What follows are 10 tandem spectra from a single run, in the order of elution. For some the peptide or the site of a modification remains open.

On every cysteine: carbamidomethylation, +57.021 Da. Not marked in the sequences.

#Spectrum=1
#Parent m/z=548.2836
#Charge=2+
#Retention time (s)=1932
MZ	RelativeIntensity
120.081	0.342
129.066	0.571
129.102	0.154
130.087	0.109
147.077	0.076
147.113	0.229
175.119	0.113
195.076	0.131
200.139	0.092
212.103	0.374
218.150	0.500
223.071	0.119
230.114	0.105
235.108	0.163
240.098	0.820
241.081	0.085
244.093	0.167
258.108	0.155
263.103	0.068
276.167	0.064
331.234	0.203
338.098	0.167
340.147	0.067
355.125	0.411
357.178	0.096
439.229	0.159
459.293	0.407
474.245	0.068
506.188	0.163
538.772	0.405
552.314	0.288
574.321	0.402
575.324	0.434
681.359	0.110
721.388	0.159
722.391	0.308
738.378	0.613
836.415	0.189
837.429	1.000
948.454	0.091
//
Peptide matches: {"QEVGELYTR at M+1": "90%"}
PTMs: none; Bond coverage: 7 of 8; Order not fixed by the main ion series: Q1-E2
Assignments: y1 at 175.119; y2 at 276.167; y3 at 439.229; y4 at 552.314; y5 at 681.359; y6 at 738.378; b2 at 258.108; b3 at 357.178; b2-H2O at 240.098; b2-NH3 at 241.081; b3-NH3 at 340.147; a2 at 230.114; prec-H2O++ at 538.772

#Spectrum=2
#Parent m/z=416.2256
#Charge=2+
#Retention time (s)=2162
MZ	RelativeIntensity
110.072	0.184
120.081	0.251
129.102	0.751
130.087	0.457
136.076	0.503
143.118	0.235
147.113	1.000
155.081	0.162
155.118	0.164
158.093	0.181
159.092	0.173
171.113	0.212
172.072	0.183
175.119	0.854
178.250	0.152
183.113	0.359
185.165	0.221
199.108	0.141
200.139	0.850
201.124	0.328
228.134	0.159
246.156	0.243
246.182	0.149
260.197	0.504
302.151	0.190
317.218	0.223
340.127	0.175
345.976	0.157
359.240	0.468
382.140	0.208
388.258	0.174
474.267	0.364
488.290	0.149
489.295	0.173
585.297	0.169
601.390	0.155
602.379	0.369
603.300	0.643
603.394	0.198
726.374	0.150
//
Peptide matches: {"NLEDLAR at M+1": "99%"}
PTMs: none; Bond coverage: 5 of 6; Order not fixed by the main ion series: N1-L2
Assignments: y1 at 175.119; y2 at 246.156; y3 at 359.240; y4 at 474.267; b2 at 228.134; y1-NH3 at 158.093; a2 at 200.139

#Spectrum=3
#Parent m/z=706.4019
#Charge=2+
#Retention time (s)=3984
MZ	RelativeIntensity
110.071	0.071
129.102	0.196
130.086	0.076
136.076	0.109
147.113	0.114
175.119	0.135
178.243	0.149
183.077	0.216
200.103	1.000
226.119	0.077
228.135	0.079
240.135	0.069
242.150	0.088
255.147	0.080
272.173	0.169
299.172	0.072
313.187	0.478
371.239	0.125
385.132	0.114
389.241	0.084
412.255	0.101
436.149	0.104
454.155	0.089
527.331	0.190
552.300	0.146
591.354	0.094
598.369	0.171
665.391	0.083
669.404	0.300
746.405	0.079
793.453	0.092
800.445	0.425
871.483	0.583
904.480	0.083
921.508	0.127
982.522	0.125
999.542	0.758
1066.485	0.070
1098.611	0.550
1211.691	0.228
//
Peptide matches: {"AQIVQAMAAGVVPR at M+1": "99%"}
PTMs: none; Bond coverage: 11 of 13; Order not fixed by the main ion series: A1-Q2, G10-V11
Assignments: y1 at 175.119; y2 at 272.173; y3 at 371.239; y5 at 527.331; y6 at 598.369; y7 at 669.404; y8 at 800.445; y9 at 871.483; y10 at 999.542; y11 at 1098.611; y12 at 1211.691; b2 at 200.103; b3 at 313.187; b4 at 412.255; y2-NH3 at 255.147; y10-NH3 at 982.522; b2-NH3 at 183.077; int(VQ) at 228.135; int(QI) at 242.150; int(VQA) at 299.172

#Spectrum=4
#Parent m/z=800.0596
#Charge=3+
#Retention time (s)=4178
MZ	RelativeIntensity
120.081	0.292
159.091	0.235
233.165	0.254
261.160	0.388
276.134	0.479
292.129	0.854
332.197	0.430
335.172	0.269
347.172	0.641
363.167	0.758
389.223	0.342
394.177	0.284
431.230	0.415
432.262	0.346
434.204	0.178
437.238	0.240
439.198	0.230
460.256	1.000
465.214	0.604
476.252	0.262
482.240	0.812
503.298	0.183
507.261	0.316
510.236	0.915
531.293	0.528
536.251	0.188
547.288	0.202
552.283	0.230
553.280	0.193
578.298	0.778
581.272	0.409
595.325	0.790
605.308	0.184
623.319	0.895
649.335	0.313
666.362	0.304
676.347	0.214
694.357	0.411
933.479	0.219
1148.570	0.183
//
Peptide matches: {"VFWATATAYTHSGAPTATGAYPR at M+1": "60%"}
Assignments: y9 at 933.479; y12 at 1148.570; b5 at 605.308; b6 at 676.347; imm(F) at 120.081; imm(W) at 159.091

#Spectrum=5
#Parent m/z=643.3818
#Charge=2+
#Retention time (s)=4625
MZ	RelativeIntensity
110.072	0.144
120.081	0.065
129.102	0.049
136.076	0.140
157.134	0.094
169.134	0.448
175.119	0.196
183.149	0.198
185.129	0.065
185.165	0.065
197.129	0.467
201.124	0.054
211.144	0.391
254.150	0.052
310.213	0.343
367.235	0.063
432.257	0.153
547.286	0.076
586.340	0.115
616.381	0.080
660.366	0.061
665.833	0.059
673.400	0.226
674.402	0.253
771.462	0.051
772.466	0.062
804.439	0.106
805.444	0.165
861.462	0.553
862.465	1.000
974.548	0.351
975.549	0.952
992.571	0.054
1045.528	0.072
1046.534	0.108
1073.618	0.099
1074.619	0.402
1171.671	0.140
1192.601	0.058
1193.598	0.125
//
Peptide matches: {"IPVIGMGGIVTAR at M+2": "99%"}
PTMs: none; Bond coverage: 7 of 12; Order not fixed by the main ion series: I1-P2, G8-A12
Assignments: y1 at 175.119; y6 at 616.381; y7 at 673.400; y8 at 804.439; y9 at 861.462; y10 at 974.548; y11 at 1073.618; b2 at 211.144; b3 at 310.213; a2 at 183.149; int(PVIG) at 367.235; y7 isotope at 674.402; y8 isotope at 805.444; y9 isotope at 862.465; y10 isotope at 975.549; y11 isotope at 1074.619

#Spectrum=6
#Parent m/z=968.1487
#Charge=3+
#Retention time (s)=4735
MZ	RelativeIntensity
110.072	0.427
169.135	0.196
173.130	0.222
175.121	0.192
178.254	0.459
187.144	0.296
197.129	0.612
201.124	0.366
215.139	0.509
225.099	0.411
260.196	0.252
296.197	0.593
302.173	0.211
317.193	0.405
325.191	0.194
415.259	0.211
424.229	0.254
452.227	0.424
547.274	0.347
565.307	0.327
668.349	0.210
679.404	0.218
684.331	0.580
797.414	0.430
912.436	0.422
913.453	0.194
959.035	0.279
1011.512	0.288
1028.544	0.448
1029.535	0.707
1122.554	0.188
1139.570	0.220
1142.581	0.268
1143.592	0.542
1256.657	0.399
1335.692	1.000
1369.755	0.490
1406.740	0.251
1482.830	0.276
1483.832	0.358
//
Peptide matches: {"ITVTPTSSFMGSTGQAPVQVDIHGDDLK at M+1": "90%"}
PTMs: none; Bond coverage: 12 of 27; Order not fixed by the main ion series: I1-T2, V3-T4, P5-G11, S12-Q15, P17-V18, G24-D26, L27-K28
Assignments: y2 at 260.196; y5 at 547.274; y6 at 684.331; y7 at 797.414; y8 at 912.436; y9 at 1011.512; y10 at 1139.570; y12 at 1335.692; y12++ at 668.349; y13 at 1406.740; b2 at 215.139; b4 at 415.259; b11 at 1122.554; b2-H2O at 197.129; b3-H2O at 296.197; a2 at 187.144; int(TV-CO) at 173.130; int(TV) at 201.124; int(TVT) at 302.173; imm(H) at 110.072

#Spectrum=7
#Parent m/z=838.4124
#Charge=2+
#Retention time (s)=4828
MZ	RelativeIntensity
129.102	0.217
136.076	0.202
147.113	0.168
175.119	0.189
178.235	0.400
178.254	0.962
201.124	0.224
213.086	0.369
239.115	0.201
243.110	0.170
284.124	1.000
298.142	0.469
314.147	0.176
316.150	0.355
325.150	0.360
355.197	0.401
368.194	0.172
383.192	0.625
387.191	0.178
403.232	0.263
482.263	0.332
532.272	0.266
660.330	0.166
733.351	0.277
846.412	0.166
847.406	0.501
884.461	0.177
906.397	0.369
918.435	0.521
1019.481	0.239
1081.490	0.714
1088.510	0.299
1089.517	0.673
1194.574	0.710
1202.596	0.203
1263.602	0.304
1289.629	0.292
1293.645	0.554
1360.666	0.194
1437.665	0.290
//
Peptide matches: {"DSLASLGNAWQEAGQK at M+1": "95%"}
PTMs: none; Bond coverage: 8 of 15; Order not fixed by the main ion series: D1-L3, S5-L6, G7-A9, A13-Q15
Assignments: y1 at 147.113; y4 at 403.232; y5 at 532.272; y6 at 660.330; y7 at 846.412; y10 at 1088.510; b3 at 316.150; b4 at 387.191; y1-H2O at 129.102; b3-H2O at 298.142; y10 isotope at 1089.517

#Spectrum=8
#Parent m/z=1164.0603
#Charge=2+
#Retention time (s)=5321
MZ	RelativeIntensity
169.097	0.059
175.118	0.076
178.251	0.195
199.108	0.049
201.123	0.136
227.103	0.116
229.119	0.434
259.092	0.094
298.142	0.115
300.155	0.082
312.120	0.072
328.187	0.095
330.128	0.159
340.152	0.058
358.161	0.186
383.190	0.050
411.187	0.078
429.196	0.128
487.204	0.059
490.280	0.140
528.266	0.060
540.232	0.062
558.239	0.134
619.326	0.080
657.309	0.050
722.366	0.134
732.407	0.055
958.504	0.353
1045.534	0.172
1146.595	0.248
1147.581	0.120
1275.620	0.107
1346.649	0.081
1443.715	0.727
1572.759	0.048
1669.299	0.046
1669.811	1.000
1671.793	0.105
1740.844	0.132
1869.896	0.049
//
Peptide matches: {"VEVEEAPEPAETSPEIEALMR at M+1": "99%"}
PTMs: none; Bond coverage: 14 of 20; Order not fixed by the main ion series: V1-E2, P9-A10, E11-T12, P14-E15, A18-M20
Assignments: y1 at 175.118; y4 at 490.280; y5 at 619.326; y6 at 732.407; y8 at 958.504; y9 at 1045.534; y11 at 1275.620; y13 at 1443.715; y13++ at 722.366; y14 at 1572.759; y15 at 1669.811; y16 at 1740.844; y17 at 1869.896; b2 at 229.119; b3 at 328.187; b6 at 657.309; a2 at 201.123; int(AP) at 169.097; int(PE-CO) at 199.108; int(PE) at 227.103; int(EE) at 259.092; int(EAP) at 298.142; int(EEA-H2O) at 312.120; int(EEA) at 330.128; int(EVE-H2O) at 340.152; int(EVE) at 358.161; int(VEEA) at 429.196; int(EVEE) at 487.204

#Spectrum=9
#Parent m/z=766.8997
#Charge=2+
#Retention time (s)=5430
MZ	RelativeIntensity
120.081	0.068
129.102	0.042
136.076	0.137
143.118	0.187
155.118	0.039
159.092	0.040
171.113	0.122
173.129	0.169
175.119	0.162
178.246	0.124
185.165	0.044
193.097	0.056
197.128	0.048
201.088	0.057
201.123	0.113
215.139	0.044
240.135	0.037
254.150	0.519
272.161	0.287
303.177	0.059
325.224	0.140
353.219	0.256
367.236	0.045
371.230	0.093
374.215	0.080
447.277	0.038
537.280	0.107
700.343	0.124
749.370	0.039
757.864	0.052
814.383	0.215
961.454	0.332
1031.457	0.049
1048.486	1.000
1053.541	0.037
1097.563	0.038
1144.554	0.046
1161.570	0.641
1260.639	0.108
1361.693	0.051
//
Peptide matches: {"GLTVLSFNYYAGAR at M+1": "99%"}
PTMs: none; Bond coverage: 11 of 13; Order not fixed by the main ion series: G1-L2, G12-A13
Assignments: y1 at 175.119; y3 at 303.177; y4 at 374.215; y5 at 537.280; y6 at 700.343; y7 at 814.383; y8 at 961.454; y9 at 1048.486; y10 at 1161.570; y11 at 1260.639; y12 at 1361.693; b2 at 171.113; b3 at 272.161; b4 at 371.230; y9-NH3 at 1031.457; y10-NH3 at 1144.554; b3-H2O at 254.150; b4-H2O at 353.219; a2 at 143.118; int(TV-CO) at 173.129; int(LT-H2O) at 197.128; int(TV) at 201.123; int(LT) at 215.139; imm(F) at 120.081; imm(Y) at 136.076

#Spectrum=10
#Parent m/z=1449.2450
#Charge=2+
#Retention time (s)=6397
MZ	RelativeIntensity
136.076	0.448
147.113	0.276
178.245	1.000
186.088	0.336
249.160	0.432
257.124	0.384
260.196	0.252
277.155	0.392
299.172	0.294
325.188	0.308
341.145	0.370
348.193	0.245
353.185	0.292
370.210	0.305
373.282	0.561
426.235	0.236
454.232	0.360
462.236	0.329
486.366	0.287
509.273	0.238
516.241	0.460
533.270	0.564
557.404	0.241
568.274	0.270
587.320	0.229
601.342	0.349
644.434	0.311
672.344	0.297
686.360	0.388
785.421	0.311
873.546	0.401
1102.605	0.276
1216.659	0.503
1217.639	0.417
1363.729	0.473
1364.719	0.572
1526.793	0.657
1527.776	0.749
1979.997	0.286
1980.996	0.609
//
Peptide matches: {"YLANALGVNPEN[+0.9840]IYFNNDTQSAILLK at M+1": "40%", "YLANALGVNPENIYFN[+0.9840]NDTQSAILLK at M+1": "40%"}
Assignments for the leading candidate: y1 at 147.113; y2 at 260.196; y3 at 373.282; y4 at 486.366; y5 at 557.404; y6 at 644.434; y8 at 873.546; y10 at 1102.605; y11 at 1216.659; y12 at 1363.729; y13 at 1526.793; y17 at 1980.996; b2 at 277.155; b3 at 348.193; b4 at 462.236; b5 at 533.270; b5-NH3 at 516.241; b7-NH3 at 686.360; b8-NH3 at 785.421; a2 at 249.160; int(AN) at 186.088; int(ANA) at 257.124; int(LAN) at 299.172; int(NPE) at 341.145; int(LANA) at 370.210; imm(Y) at 136.076

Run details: Sample species: Moorella thermoacetica ATCC 39073. Conditions of this sample: strain: ATCC 39073. Proteolysis: trypsin. Mass spectrometer: Orbitrap Fusion Lumos. Fragmentation method: HCD.